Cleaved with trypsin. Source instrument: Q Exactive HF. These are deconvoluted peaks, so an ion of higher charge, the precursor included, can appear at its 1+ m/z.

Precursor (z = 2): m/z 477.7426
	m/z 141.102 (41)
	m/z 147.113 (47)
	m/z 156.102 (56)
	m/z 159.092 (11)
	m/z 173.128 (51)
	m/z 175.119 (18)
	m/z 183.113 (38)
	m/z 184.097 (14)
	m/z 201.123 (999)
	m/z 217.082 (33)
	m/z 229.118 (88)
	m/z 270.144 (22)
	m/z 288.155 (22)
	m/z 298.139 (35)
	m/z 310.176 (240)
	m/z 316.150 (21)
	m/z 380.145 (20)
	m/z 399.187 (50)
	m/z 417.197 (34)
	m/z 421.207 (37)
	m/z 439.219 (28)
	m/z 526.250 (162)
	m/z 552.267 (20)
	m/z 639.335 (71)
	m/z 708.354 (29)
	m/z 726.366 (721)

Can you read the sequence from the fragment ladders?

For the precursor at m/z 477.7426 in charge state 2+, the neutral mass is 953.471 Da.

We read the y series from the C-terminus, starting from water plus a proton (19.018):
y1 147.113: +128.095 = K
y2 310.176: +163.063 = Y
y3 439.219: +129.043 = E
y4 526.250: +87.031 = S
y5 639.335: +113.085 = L/I
y6 726.366: +87.031 = S
Last y -> MH+ (whole peptide): 228.11 = possibly D + L/I, or E + V, or M + P (order not shown)

With a proton (1.007) as the starting point, the b ladder from the N-terminus reads:
b2 229.118: +228.111 = possibly D + L/I, or E + V, or M + P (order not shown)
b3 316.150: +87.032 = S

Sequence with mass gaps: [228.111]SLSEYK. L stands for leucine or isoleucine, which have the same mass.

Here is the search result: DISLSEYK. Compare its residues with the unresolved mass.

DI weighs 228.111, for the gap of 228.111.
Calculated mass 953.471 Da; observed 953.471 Da.

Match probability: 99%
Identified fragments:
- 201.12: a2
- 726.37: y6
- 310.18: y2
- 526.25: y4
- 229.12: b2
- 639.34: y5
- 147.11: y1
- 421.21: y3-H2O
- 298.14: b3-H2O
- 417.20: int(SLSE)
- 217.08: int(SE)
- 708.35: y6-H2O
- 439.22: y3
- 288.16: a3
- 316.15: b3
- 380.15: int(SEY)